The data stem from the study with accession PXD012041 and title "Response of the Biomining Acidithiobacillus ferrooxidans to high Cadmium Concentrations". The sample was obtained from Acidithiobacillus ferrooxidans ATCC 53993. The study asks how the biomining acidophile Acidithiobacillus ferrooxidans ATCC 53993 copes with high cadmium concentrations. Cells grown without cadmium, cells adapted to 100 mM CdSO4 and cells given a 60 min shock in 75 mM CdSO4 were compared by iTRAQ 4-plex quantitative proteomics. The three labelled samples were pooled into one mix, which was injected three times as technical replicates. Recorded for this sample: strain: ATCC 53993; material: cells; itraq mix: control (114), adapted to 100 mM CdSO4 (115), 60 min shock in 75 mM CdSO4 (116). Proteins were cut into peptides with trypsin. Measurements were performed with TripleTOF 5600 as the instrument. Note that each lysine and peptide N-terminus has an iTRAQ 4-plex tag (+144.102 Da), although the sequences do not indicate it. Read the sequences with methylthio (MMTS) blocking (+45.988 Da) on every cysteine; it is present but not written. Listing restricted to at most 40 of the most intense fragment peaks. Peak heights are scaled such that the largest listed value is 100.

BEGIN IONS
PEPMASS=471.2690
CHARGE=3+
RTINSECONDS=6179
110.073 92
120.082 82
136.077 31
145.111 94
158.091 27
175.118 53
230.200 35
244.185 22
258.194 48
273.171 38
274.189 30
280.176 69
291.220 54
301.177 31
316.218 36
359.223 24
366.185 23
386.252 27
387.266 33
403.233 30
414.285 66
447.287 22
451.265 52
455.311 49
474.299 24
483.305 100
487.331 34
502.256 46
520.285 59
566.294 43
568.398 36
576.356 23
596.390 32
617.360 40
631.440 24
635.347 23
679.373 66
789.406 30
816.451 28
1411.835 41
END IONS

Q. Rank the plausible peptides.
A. IGPALHLDLYR, 0.99

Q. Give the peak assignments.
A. immonium H 110.073, immonium Y 136.077, whole tag 145.111, y1-17 158.091, y1 175.118, a1 230.200, b1 258.194, y3 451.265, a4 455.311, b4 483.305, y4 566.294, a5 568.398, b5 596.390, y5 679.373, y6 816.451